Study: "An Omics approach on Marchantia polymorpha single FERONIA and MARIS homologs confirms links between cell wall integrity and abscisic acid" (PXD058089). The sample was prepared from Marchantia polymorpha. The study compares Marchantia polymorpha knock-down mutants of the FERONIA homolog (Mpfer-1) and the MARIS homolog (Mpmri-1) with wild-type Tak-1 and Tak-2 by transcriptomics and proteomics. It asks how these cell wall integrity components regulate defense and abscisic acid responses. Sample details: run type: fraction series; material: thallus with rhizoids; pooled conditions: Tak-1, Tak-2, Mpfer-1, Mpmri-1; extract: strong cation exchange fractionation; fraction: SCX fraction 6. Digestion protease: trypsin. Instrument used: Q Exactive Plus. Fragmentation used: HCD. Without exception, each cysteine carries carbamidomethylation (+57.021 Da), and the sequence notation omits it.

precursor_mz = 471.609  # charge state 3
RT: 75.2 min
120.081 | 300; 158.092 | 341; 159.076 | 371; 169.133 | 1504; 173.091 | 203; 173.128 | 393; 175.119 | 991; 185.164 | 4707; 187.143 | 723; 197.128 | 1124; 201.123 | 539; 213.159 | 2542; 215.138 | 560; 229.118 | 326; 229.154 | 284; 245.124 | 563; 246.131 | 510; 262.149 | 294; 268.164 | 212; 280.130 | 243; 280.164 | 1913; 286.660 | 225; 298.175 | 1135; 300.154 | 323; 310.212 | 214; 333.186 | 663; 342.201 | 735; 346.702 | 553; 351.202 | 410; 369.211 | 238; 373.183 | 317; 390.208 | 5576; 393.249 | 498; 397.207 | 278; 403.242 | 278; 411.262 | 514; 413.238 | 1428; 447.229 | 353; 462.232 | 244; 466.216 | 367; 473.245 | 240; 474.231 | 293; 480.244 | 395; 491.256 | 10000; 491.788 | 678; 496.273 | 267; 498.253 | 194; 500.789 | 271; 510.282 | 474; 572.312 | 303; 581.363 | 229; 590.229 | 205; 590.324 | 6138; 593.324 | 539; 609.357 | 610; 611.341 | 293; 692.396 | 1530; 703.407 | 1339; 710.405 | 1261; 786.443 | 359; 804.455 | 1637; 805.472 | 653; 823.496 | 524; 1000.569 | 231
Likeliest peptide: LVEAPVTIVTGASR [very high]
Calculated monoisotopic mass: 1411.8035 Da | Matched intensity: 90% | Bonds covered: 11 of 13 | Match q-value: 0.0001 | Source protein: 3-oxoacyl-[acyl-carrier-protein] reductase (AXG93_1593s1770, A0A176WM52) | Protein positions: 96-109 | Taxon: Marchantia polymorpha
Labelled peaks: 491.256 y5+; 590.324 y6+; 390.208 y4+; 185.164 a2+; 213.159 b2+; 280.164 int PVT-H2O; 804.455 y8+; 692.396 b7-H2O+; 169.133 int PV-CO; 413.238 b4+; 703.407 y7+; 710.405 b7+; 298.175 int PVT; 197.128 int PV; 175.119 y1+; 342.201 b3+; 187.143 int TI-CO; 491.788 y10-H2O++; 333.186 y3+; 805.472 b8-H2O+; 609.357 b6+; 245.124 y2-NH3+; 215.138 int TI; 201.123 int VT; 823.496 b8+; 411.262 int PVTI; 246.131 y5++; 173.128 int VT-CO; 159.076 int TG; 786.443 y8-H2O+; 158.092 y1-NH3+; 229.118 int VE; 300.154 int VEA; 373.183 y4-NH3+; 572.312 y6-H2O+; 262.149 y2+; 474.231 y5-NH3+; 397.207 int VEAP; 500.789 y10++; 473.245 y5-H2O+; 369.211 int APVT; 1000.569 y10+; 581.363 a6+; 286.660 y6-H2O++; 268.164 int APV